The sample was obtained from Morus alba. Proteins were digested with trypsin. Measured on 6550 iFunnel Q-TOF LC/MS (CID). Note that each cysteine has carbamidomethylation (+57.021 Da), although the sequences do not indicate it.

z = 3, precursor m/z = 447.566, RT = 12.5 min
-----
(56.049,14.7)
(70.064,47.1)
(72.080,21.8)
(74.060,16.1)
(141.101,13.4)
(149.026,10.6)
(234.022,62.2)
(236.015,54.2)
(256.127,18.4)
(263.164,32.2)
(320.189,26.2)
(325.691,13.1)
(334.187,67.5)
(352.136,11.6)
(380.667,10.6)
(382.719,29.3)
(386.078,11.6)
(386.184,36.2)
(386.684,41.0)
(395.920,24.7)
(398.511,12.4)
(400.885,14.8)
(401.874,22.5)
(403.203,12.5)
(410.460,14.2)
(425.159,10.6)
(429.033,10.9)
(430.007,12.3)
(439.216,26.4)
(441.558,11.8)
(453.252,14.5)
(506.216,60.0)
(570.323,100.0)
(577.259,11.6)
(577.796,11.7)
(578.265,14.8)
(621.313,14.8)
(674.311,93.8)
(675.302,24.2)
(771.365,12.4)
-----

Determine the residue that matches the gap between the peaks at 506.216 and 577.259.
The step is 71.043; alanine (A) has residue mass 71.037 and matches it.

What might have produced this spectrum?
VSKPSAPPASEDR
P(correct): 99%

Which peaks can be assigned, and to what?
570.323 = b6+, 674.311 = y6+, 334.187 = b7++, 506.216 = y4+, 70.064 = immonium P, 386.184 = y7++, 382.719 = b8++, 72.080 = immonium V, 256.127 = int PSA, 621.313 = y12++, 771.365 = y7+, 441.558 = parent-H2O+++, 577.796 = y11++, 577.259 = y5+